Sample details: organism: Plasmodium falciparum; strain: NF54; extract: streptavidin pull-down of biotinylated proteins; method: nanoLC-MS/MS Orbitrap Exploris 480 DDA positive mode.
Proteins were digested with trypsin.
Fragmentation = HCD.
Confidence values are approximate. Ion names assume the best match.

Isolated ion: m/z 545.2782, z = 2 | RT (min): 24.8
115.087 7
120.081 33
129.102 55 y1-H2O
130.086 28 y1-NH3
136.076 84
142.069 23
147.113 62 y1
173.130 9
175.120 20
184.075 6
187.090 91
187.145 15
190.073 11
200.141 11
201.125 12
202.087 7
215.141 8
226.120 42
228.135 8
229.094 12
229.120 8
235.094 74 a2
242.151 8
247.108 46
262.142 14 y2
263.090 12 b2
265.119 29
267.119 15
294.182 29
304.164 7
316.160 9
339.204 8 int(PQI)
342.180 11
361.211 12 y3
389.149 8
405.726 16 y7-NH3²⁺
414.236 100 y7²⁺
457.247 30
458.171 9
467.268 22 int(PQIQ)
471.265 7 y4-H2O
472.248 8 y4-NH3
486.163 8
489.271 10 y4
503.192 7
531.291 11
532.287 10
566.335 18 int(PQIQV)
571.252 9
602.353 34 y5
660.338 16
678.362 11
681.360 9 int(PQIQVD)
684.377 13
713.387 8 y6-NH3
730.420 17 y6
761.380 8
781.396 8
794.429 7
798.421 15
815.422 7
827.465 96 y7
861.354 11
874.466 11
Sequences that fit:
  MMPQIQVDK - very high, 99%
Mods: none
Chemical formula: C46H80N12O14S2
Theoretical neutral mass: 1088.5358 Da
Bonds covered: 7 of 8
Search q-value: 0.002
Cleavage: one end was not made by the enzyme